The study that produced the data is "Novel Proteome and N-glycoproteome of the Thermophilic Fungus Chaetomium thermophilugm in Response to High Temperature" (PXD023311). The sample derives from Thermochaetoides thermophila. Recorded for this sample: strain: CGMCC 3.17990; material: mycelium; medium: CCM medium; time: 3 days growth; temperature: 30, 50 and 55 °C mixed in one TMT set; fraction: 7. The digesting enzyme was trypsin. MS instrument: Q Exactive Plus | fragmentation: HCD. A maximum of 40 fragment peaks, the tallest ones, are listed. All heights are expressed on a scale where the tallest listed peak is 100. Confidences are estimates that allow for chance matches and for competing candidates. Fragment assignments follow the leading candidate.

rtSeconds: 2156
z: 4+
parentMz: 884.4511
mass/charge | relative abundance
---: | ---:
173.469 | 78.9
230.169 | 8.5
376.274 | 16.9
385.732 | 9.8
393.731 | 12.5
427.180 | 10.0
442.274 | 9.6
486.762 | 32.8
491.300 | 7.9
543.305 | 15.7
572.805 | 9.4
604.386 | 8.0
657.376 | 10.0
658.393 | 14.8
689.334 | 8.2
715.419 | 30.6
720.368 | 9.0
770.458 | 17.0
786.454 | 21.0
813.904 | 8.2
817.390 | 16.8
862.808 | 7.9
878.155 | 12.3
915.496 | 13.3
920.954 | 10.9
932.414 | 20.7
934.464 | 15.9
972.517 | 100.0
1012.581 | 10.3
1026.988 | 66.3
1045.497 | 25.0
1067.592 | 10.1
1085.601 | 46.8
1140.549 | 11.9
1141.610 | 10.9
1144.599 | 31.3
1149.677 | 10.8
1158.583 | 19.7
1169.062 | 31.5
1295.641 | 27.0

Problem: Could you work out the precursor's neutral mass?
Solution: 3533.775 Da, the result of (m/z minus 1.00728) times 4.

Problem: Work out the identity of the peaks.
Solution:
  689.334 y7
  817.390 y8
  932.414 y9
  1045.497 y10
  1158.583 y11
  1295.641 y12
  813.904 y15 2+
  920.954 y17 2+
  1026.988 y19 2+
  1140.549 y22 2+
  1169.062 y23 2+
  658.393 b4
  715.419 b5
  786.454 b6
  915.496 b7
  972.517 b8
  1085.601 b9
  1067.592 b9-H2O
  427.180 int. PDVD
  230.169 tag ion

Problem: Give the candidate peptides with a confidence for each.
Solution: (tmt)-LSDIGAEGLLGGAVPDVDSMLHLLDQGQSQGGR, 99%

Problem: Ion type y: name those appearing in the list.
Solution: y7, y8, y9, y10, y11, y12, y15, y17, y19, y22 and y23.

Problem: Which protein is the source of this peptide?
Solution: 3'(2'),5'-bisphosphate nucleotidase (CTHT_0043470, G0S8U6, Chaetomium thermophilum), residues 97 to 129.

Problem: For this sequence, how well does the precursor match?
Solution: Expected m/z 884.4570; deviation -6.6 ppm.